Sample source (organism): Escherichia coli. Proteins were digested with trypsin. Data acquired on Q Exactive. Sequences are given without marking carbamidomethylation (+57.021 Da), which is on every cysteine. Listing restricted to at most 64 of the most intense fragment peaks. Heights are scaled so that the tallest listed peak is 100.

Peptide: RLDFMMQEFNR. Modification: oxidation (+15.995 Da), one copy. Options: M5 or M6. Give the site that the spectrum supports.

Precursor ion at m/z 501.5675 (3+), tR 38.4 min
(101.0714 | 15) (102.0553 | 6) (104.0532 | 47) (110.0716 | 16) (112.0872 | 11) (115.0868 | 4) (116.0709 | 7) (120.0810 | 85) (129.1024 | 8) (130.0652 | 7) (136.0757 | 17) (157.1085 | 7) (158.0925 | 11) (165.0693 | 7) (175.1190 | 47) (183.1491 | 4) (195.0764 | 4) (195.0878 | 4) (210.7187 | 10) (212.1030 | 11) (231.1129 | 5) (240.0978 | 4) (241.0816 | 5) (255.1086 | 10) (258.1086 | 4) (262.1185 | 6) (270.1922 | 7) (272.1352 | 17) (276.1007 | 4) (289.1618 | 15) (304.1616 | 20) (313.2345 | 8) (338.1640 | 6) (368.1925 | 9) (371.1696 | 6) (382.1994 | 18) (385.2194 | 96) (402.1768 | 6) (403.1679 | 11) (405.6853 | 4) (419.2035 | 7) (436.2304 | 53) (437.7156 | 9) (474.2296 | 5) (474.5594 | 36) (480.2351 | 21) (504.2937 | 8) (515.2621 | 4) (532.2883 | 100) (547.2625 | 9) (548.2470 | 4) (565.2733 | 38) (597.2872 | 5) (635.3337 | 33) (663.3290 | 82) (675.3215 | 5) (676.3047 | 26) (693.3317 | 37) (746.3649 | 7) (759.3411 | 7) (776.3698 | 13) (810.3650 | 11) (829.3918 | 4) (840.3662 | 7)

The residue carrying it is M6: RLDFMM(ox)QEFNR. For b5 at 663.3290 and y6 at 840.3662, M6 gives a match and placement on M5 gives none.

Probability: 0.99
Fragment ions:
imm(Q) 101.0714
imm(E) 102.0553
imm(M) 104.0532
imm(R-NH3) 112.0872
imm(F) 120.0810
y1-H2O 157.1085
y1-NH3 158.0925
y1 175.1190
int. QE-H2O 240.0978
int. QE 258.1086
int. FN 262.1185
b2 270.1922
y2-NH3 272.1352
int. M(ox)Q 276.1007
y2 289.1618
y5-H2O 2+ 338.1640
b3-NH3 368.1925
b3 385.2194
b6 2+ 405.6853
y3-NH3 419.2035
y3 436.2304
parent-CH4SO 3+ 480.2351
a4 504.2937
b4-NH3 515.2621
b4 532.2883
y4-H2O 547.2625
y4-NH3 548.2470
y4 565.2733
a5 635.3337
b5 663.3290
y5-H2O 675.3215
y5-NH3 676.3047
y5 693.3317
b6-CH4SO 746.3649
y6-CH4SO 776.3698
b6 810.3650
y6 840.3662